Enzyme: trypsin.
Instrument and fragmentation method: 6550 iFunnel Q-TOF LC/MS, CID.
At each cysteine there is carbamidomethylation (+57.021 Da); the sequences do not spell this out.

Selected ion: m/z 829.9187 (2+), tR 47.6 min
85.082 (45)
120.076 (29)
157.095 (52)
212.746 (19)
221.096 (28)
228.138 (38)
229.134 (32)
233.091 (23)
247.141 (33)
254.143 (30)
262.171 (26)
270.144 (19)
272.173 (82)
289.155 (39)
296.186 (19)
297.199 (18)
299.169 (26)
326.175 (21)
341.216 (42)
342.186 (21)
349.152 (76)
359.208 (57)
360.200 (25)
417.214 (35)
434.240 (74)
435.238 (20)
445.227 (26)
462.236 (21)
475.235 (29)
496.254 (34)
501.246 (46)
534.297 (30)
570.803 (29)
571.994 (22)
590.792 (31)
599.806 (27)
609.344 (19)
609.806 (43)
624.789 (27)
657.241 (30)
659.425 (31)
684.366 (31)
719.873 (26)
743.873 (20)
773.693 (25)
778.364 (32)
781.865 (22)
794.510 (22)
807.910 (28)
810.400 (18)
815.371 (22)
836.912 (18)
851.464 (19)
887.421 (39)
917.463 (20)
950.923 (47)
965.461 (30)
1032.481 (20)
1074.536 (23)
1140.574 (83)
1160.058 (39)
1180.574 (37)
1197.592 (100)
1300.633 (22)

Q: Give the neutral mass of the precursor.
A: Multiplying (m/z − 1.00728) by 2 gives a neutral mass of 1657.823 Da.

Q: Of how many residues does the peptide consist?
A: Number of residues: 16.

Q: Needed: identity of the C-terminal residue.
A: Arginine [R].

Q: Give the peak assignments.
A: b2 = 221.096, y2 = 272.173, b4 = 349.152, y3 = 359.208, internal PGVY = 417.214, a5 = 434.240, internal IHSP = 435.238, b5 = 462.236, y4 = 496.254, b6-H2O = 501.246, y10²⁺ = 570.803, y11-NH3²⁺ = 590.792, y5 = 609.344, y13²⁺ = 684.366, y14²⁺ = 719.873, y7 = 887.421, b10-H2O = 917.463, b11-H2O = 1032.481, y10 = 1140.574, y11-NH3 = 1180.574, y11 = 1197.592, b13 = 1300.633

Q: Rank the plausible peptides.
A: YGAGIGPGVYDIHSPR
Reliability: 0.99